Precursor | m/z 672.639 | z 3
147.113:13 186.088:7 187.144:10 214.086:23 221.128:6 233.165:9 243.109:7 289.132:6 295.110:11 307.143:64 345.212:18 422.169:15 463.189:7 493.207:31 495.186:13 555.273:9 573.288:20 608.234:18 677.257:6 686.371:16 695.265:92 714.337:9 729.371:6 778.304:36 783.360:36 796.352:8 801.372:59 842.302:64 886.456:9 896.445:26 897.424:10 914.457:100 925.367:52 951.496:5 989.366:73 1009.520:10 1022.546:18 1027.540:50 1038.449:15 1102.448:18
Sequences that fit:
1) ANGVKDESILFM[Oxidation]SDADC[Carbamidomethyl]K, near certain
Formula: C83H134N22O32S2 | Matched intensity: 85% | Backbone bonds with an ion: 13 of 17 | Source protein: Thioredoxin peroxidase (SMACR_02880, A0A8S8ZX63)
Explained peaks: [(147.113, "y1"), (186.088, "b2"), (243.109, "b3"), (289.132, "y2-H2O"), (295.110, "int(FM[Oxidation])"), (307.143, "y2"), (422.169, "y3"), (463.189, "y8-CH4SO 2+"), (493.207, "y4"), (495.186, "y8 2+"), (608.234, "y5"), (677.257, "y6-H2O"), (695.265, "y6"), (714.337, "b7"), (778.304, "y7-CH4SO"), (783.360, "b8-H2O"), (801.372, "b8"), (842.302, "y7"), (886.456, "a9"), (896.445, "b9-H2O"), (897.424, "b9-NH3"), (914.457, "b9"), (925.367, "y8-CH4SO"), (989.366, "y8"), (1009.520, "b10-H2O"), (1027.540, "b10"), (1038.449, "y9-CH4SO"), (1102.448, "y9")]

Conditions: The biological source of the sample is Sordaria macrospora. Sample details: strain: R19027 (wild type); genotype: wild type; genome: PRJNA391581; material: mycelium; time: 7 days; medium: BMM liquid medium; method: trypsin digestion, pH 8. enzyme=trypsin.